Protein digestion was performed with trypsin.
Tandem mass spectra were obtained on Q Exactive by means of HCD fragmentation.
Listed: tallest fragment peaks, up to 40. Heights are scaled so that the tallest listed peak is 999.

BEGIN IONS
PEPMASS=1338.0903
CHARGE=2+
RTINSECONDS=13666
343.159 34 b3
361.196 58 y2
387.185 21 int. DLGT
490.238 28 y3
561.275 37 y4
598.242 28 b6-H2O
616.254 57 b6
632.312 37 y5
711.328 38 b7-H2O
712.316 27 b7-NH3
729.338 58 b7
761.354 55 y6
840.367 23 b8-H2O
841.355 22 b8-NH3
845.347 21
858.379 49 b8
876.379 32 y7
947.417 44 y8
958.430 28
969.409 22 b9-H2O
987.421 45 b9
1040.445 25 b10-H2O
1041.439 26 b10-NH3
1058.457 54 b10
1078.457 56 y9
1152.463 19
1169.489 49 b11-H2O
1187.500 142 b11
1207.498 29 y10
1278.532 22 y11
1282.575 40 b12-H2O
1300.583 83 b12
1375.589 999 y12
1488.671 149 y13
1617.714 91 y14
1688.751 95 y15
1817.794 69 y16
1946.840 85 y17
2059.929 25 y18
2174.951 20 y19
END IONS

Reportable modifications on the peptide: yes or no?
No.

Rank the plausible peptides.
NDLGTDIEEAEIPAEMADEAAEWR
Probability: 0.99

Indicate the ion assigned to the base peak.
m/z 1375.589, ion y12, the last 12 residues (PAEMADEAAEWR), charge 1+.

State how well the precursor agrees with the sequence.
The computed m/z is 1338.0925; the error is therefore -1.6 ppm.

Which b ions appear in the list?
b3, b6, b7, b8, b9, b10, b11 and b12.